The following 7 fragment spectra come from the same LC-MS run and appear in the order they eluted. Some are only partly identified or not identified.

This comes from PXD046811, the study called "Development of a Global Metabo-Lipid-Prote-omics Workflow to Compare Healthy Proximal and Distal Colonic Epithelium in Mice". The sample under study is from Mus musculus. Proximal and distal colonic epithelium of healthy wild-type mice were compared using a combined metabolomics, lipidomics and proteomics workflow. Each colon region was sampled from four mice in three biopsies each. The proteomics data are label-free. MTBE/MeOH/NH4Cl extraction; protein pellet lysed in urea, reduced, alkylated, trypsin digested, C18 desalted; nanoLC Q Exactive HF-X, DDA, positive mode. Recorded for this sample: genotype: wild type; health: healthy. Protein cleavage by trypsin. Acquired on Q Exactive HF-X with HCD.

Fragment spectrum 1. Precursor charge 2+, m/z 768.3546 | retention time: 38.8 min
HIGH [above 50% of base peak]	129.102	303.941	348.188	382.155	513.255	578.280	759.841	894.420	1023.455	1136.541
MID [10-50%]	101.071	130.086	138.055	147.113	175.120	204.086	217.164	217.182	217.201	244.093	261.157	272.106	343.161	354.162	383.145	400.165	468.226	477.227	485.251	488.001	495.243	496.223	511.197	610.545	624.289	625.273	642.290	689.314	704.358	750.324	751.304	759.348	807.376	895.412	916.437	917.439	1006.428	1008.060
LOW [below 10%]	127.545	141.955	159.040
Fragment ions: 147.11 = y1 +K, 261.16 = y2 +N, 348.19 = y3 +S, 477.23 = y4 +E, 578.28 = y5 +T, 807.38 = y7 +TQ, 894.42 = y8 +S, 1023.46 = y9 +E, 1136.54 = y10 +L, 272.11 = b2 +C(pyrocam)K, 400.17 = b3 +Q, 513.26 = b4 +L, 642.29 = b5 +E, 129.10 = y1-H2O, 130.09 = y1-NH3, 689.31 = y6-NH3, 1006.43 = y9-NH3, 382.16 = b3-H2O, 383.15 = b3-NH3, 495.24 = b4-H2O, 496.22 = b4-NH3, 624.29 = b5-H2O, 625.27 = b5-NH3, 485.25 = a4, 759.35 = precursor-H2O²⁺, 759.84 = precursor-NH3²⁺, 101.07 = imm Q
Putative IDs:
- C(pyrocam)KQLESTQTESNK [likely, 75%]
- another sequence or form [unlikely, 25%]

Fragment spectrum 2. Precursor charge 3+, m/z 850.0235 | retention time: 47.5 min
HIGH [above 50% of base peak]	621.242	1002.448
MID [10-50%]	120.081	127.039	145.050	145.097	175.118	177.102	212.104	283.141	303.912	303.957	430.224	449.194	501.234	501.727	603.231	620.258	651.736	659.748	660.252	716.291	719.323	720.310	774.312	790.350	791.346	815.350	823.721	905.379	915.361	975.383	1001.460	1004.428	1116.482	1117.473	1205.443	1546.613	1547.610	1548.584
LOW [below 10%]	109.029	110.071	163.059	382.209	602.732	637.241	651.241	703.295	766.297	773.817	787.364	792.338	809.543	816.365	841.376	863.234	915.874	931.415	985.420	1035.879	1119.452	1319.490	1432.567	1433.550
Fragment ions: 175.12 = y1 +R, 449.19 = y3 +C(cam)N, 621.24 = y5 +GN(deam), 720.31 = y6 +V, 791.35 = y7 +A, 905.38 = y8 +N, 1002.45 = y9 +P, 501.73 = y9²⁺, 1117.47 = y10 +D, 430.22 = b3 +LC(cam)R, 815.35 = b6 +PC(cam)Q, 975.38 = b7 +C(cam), 602.73 = b9²⁺ +ND, 659.75 = b10²⁺ +N, 716.29 = b11²⁺ +I, 1546.61 = b12 +D, 773.82 = b12²⁺, 703.30 = y6-NH3, 774.31 = y7-NH3, 985.42 = y9-NH3, 651.24 = b10-NH3²⁺, 212.10 = int PN, 283.14 = int PNA, 382.21 = int PNAV, 603.23 = b9²⁺ isotope, 660.25 = b10²⁺ isotope, 1547.61 = b12 isotope
Putative IDs:
- LC(cam)RPC(cam)QC(cam)NDNIDPNAVGN(deam)C(cam)NR [possible, 45%]
- LC(cam)RPC(cam)QC(cam)NDN(deam)IDPNAVGNC(cam)NR [unlikely, 20%]
- LC(cam)RPC(cam)QC(cam)N(deam)DNIDPNAVGNC(cam)NR [unlikely, 20%]
- LC(cam)RPC(cam)QC(cam)NDNIDPN(deam)AVGNC(cam)NR [unlikely, 5%]
The doubt is over which residue is modified.
Organism: Mus musculus

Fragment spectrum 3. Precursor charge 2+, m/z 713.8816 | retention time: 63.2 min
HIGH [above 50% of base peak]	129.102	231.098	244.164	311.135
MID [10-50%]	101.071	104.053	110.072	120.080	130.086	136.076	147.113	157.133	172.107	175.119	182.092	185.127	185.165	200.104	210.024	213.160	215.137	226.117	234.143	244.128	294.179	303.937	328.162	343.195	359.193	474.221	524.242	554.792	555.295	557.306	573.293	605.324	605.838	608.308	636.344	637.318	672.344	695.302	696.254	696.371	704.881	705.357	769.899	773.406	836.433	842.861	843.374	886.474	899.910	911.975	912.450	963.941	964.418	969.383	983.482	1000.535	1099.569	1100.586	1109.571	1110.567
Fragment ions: 231.10 = y2 +PD, 359.19 = y3 +K, 474.22 = y4 +D, 573.29 = y5 +V, 773.41 = y7 +TV, 1000.54 = y9 +NL, 200.10 = b2 +QA, 328.16 = b3 +Q, 605.32 = y11-H2O²⁺, 182.09 = b2-H2O, 311.14 = b3-NH3, 524.24 = b5-NH3, 636.34 = b6-H2O, 101.07 = a1, 172.11 = a2, 704.88 = precursor-H2O²⁺
Putative IDs:
- QAQVNLTVVDKPD [confident, 99%]
Formula: C61H103N17O22
Calculated mass: 1425.7464 Da
Organism: Mus musculus

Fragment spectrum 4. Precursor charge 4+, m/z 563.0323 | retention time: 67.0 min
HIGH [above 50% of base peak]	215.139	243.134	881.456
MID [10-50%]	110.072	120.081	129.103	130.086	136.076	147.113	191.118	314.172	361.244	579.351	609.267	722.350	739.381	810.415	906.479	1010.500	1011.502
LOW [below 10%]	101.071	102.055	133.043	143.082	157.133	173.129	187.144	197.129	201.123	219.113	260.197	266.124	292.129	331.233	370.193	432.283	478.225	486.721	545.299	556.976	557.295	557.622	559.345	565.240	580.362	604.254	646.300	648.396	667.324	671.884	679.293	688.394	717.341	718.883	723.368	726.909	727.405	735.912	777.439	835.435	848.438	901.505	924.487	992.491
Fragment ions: 147.11 = y1 +K, 260.20 = y2 +I, 361.24 = y3 +T, 432.28 = y4 +A, 579.35 = y5 +F, 739.38 = y6 +C(cam), 370.19 = y6²⁺, 810.42 = y7 +A, 881.46 = y8 +A, 1010.50 = y9 +E, 129.10 = y1-H2O, 130.09 = y1-NH3, 722.35 = y6-NH3, 992.49 = y9-H2O, 314.17 = int IEA, 102.06 = imm E, 110.07 = imm H, 120.08 = imm F, 133.04 = imm C(cam), 1011.50 = y9 isotope
Putative IDs:
- HM(ox)GLFDHAAKIEAAC(cam)FATIK at M+2 [probable, 85%]
- another sequence or form [unlikely, 15%]
Formula: C100H155N27O28S2
Calculated mass: 2246.0976 Da
Organism: Mus musculus

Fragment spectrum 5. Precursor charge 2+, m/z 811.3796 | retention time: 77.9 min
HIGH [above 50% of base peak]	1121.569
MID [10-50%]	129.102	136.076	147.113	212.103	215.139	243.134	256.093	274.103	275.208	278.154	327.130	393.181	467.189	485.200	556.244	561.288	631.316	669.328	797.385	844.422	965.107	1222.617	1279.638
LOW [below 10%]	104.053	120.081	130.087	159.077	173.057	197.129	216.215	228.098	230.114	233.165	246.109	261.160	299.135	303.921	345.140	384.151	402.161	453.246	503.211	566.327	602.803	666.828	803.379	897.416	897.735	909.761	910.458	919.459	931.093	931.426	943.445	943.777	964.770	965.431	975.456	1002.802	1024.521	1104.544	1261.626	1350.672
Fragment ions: none made
Putative IDs: no reliable match

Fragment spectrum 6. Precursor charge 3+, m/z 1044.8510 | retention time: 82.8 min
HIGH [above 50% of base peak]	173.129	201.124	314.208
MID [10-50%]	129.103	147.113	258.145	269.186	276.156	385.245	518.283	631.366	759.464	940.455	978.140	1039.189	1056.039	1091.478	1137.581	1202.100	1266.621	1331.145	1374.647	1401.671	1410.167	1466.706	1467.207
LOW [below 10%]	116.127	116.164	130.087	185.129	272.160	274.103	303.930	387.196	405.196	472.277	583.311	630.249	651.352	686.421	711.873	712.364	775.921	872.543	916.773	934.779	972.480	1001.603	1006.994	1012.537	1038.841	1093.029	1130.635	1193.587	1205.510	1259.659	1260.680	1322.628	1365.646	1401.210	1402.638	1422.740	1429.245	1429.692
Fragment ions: none made
Putative IDs: none found

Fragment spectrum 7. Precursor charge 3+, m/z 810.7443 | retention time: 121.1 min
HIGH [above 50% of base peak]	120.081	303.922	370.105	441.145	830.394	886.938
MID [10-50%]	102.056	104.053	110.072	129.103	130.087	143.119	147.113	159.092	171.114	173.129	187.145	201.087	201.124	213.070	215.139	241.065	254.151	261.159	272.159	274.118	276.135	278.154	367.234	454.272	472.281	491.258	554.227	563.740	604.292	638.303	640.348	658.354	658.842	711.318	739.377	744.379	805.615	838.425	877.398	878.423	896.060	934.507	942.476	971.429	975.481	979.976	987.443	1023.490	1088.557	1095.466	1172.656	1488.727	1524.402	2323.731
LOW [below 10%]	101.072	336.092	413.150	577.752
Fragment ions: 147.11 = y1 +K, 638.30 = y6, 838.43 = y8 +SI, 975.48 = y9 +H, 1088.56 = y10 +L, 658.84 = y12²⁺ +N(deam)I, 744.38 = y14²⁺ +GN, 830.39 = y16²⁺ +GD, 886.94 = y17²⁺ +I, 979.98 = y18²⁺ +W, 1023.49 = y19²⁺ +S, 171.11 = b2 +GL, 272.16 = b3 +T, 472.28 = b5 +LS, 658.35 = b6 +W, 129.10 = y1-H2O, 130.09 = y1-NH3, 201.12 = y2-NH3, 878.42 = y17-NH3²⁺, 254.15 = b3-H2O, 367.23 = b4-H2O, 454.27 = b5-H2O, 640.35 = b6-H2O, 143.12 = a2, 187.15 = int LT-CO, 215.14 = int LT, 274.12 = int SW, 104.05 = imm M, 110.07 = imm H, 159.09 = imm W
Putative IDs:
- GLTLSWIGDGNN(deam)ILHSIMMSAAK [probable, 85%]
- GLTLSWIGDGN(deam)NILHSIMMSAAK [unlikely, 10%]
The doubt is over which residue is modified.
Formula: C106H172N28O33S2
Calculated mass: 2429.2083 Da
Organism: Mus musculus